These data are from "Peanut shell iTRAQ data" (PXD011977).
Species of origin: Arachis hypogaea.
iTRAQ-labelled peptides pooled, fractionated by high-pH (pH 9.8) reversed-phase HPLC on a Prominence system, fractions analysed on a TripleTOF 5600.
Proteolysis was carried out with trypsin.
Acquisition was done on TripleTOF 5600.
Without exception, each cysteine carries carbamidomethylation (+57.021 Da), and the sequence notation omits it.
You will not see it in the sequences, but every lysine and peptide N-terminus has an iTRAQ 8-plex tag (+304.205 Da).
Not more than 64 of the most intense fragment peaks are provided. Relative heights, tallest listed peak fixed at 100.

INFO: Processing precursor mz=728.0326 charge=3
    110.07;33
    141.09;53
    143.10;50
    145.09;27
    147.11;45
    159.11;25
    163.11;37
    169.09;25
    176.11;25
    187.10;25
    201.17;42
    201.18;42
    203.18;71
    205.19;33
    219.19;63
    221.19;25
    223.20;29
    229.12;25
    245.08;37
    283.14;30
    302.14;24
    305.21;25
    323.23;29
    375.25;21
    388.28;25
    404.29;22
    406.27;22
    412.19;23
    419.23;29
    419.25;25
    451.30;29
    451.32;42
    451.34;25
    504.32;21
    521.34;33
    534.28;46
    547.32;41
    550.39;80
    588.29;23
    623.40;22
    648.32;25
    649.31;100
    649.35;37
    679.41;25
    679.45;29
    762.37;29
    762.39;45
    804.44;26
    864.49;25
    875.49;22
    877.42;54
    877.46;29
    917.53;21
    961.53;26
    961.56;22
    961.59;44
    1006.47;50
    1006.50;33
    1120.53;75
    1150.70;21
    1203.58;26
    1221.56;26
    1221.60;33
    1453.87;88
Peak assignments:
- y1 +K, 451.32
- y2 +V, 550.39
- y5 +ANE, 864.49
- y6 +P, 961.56
- b1 +N, 419.25
- b2 +D, 534.28
- b3 +D, 649.31
- b4 +I, 762.39
- b5 +D, 877.42
- b6 +E, 1006.47
- b7 +N, 1120.53
- b8 +T, 1221.56
- int(PAN), 283.14
First choice: NDDIDENTPANEVK
Match confidence: 99%
Competing matches: none
Precursor mass error: -11.5 ppm | Bond coverage: 11 of 13 | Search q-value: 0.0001 | Order not shown by the fragments: A10-E12